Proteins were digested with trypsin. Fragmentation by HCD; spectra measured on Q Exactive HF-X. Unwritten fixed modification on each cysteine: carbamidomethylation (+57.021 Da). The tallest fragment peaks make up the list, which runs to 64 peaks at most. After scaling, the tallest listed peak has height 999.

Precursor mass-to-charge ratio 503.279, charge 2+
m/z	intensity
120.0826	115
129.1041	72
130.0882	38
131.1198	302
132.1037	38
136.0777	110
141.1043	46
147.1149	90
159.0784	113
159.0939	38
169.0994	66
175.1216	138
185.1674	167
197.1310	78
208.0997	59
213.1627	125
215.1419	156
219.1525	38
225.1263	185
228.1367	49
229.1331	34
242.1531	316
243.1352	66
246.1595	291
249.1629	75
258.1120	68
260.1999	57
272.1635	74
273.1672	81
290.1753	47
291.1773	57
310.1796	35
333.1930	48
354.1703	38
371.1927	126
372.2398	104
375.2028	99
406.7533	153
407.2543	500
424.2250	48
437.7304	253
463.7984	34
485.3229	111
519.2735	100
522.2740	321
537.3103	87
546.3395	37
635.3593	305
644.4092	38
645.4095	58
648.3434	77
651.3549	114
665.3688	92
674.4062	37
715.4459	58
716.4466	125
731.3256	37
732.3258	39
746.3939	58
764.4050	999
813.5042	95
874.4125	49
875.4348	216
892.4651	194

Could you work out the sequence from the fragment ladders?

The precursor sits at m/z 503.279 with charge 2+, so the neutral mass is 1004.543 Da.

Stepping through the y ions from the C-terminus, beginning from water plus a proton (19.018):
y1 175.1216: +156.1038 = R
y2 246.1595: +71.0379 = A
y3 375.2028: +129.0433 = E
y4 522.2740: +147.0712 = F
y5 635.3593: +113.0853 = L/I
y6 764.4050: +129.0457 = E
y7 892.4651: +128.0601 = Q
From the last y ion up to MH+: 113.09 = L/I

With a calculated mass of 1004.529 Da, IQEIFEAR is the matched peptide. Telling L from I takes more than these masses.

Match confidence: firm
Ions assigned:
y1+ 175.1216
y2+ 246.1595
y3+ 375.2028
y4+ 522.2740
y5+ 635.3593
y6+ 764.4050
y7+ 892.4651
b2+ 242.1531
y2-NH3+ 229.1331
y6-H2O+ 746.3939
y7-NH3+ 875.4348
y7-H2O++ 437.7304
b2-NH3+ 225.1263
b3-NH3+ 354.1703
internal EI-CO 215.1419
internal EI 243.1352
internal QE 258.1120
F immonium 120.0826